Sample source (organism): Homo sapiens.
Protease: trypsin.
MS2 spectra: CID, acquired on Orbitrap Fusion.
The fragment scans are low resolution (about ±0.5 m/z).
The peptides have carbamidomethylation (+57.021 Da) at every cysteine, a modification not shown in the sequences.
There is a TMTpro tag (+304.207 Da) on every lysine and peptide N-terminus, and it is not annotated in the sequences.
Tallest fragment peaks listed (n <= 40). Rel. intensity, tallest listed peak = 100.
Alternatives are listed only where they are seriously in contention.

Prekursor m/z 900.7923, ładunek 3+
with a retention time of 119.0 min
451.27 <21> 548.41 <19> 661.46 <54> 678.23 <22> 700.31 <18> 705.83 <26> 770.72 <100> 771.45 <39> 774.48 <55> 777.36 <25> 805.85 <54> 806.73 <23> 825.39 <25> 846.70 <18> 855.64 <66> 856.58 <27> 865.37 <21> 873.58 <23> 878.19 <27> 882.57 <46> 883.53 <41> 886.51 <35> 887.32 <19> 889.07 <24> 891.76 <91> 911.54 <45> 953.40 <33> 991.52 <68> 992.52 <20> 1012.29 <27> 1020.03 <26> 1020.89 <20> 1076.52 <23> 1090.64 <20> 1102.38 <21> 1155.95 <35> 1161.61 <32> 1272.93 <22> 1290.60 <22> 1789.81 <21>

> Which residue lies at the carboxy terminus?
The residue is arginine (R).

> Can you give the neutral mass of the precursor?
The expression (m/z − 1.00728) × 3 evaluates to 2699.355 Da.

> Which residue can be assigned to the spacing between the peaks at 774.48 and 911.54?
It works out to 137.06, which fits histidine (H) (residue mass 137.06).

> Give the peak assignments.
678.23 y(5); 777.36 y(6); 991.52 y(8); 1090.64 y(9); 1161.61 y(10); 1290.60 y(11); 1789.81 y(16); 661.46 b(3); 774.48 b(4); 911.54 b(5); 705.83 b(10)(2+); 770.72 b(11)(2+); 805.85 b(12)(2+); 855.64 b(13)(2+); 1012.29 b(16)(2+); 886.51 y(16)-H2O(2+); 846.70 b(13)-H2O(2+) or y(15)(2+); 992.52 y(8) iso1

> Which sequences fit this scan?
VQELHPESGEEAVTLVEDMQR
Match confidence: 0.99

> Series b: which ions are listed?
b3, b4, b5, b10, b11, b12, b13 and b16.